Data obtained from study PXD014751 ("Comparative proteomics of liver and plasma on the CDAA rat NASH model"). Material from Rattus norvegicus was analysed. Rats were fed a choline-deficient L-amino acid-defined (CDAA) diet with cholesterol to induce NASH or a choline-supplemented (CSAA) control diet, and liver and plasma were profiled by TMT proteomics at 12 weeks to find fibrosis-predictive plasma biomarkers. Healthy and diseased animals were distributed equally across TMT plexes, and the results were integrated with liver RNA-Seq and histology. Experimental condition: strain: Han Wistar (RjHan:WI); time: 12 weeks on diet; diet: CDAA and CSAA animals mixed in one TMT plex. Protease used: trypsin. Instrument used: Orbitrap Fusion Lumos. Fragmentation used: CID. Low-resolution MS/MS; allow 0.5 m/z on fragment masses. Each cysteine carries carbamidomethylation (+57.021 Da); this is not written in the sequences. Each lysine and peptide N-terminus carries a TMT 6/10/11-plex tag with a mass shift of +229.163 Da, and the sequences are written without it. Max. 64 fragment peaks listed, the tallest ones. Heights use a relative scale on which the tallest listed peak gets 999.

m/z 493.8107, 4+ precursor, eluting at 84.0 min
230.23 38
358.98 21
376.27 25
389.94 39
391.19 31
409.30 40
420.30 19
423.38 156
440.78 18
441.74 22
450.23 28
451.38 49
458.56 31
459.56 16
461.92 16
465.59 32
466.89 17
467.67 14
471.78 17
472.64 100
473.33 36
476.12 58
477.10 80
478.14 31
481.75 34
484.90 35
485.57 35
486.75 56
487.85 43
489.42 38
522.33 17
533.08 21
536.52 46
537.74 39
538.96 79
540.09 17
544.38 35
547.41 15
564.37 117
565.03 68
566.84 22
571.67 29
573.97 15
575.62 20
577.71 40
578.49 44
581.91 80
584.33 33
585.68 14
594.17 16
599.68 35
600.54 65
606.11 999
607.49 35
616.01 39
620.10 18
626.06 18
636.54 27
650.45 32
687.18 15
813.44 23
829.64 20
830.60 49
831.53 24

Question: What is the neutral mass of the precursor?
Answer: Applying (m/z − 1.00728) × 4 yields 1971.214 Da.

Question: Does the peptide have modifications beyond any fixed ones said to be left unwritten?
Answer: No.

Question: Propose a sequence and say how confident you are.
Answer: {"EKEPEKPAK": "95%"}

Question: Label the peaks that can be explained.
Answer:
423.38  b3++
564.37  y6++
477.10  b6+++
451.38  y4++
544.38  y3
376.27  y1

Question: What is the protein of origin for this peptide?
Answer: Small ArfGAP 1 (Smap1, A0ABK0L9X6), residues 280 to 288.

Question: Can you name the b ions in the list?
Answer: b3 and b6.

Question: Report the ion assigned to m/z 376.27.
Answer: m/z 376.27 corresponds to y1, i.e. the last residue (K), charge 1+.

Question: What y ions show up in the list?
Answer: y1, y3, y4 and y6.